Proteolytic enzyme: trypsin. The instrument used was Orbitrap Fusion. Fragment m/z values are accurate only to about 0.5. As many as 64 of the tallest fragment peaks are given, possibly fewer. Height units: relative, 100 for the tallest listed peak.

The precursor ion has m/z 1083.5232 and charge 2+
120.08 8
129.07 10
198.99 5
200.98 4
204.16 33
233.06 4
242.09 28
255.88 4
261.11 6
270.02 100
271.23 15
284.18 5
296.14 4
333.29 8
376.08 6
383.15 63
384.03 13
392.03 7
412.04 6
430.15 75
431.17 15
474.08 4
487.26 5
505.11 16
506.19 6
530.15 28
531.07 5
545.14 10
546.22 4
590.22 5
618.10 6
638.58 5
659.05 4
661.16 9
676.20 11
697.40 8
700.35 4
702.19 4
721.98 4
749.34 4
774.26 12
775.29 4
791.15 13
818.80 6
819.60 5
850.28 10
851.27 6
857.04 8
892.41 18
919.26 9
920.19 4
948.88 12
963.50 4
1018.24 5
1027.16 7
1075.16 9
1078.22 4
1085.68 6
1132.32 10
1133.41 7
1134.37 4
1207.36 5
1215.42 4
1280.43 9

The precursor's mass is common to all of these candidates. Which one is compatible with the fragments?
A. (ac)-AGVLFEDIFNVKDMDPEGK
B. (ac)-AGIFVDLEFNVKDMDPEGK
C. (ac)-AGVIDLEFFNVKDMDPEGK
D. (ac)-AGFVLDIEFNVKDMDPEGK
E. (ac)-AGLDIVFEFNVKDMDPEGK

A: (ac)-AGVLFEDIFNVKDMDPEGK. Matching b and y ions: 18 for A, 14 for B, 14 for C, 12 for D and 11 for E.

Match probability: 99%
Ion assignments: 204.16: y2, 430.15: y4, 545.14: y5, 676.20: y6, 791.15: y7, 919.26: y8, 1132.32: y10, 818.80: y14 2+, 892.41: y15 2+, 948.88: y16 2+, 270.02: b3, 383.15: b4, 530.15: b5, 774.26: b7, 129.07: y1-H2O, 412.04: y4-H2O, 242.09: a3, 120.08: imm. F, 384.03: b4 iso1, 431.17: y4 iso1, 531.07: b5 iso1, 546.22: y5 iso1, 775.29: b7 iso1, 920.19: y8 iso1, 1133.41: y10 iso1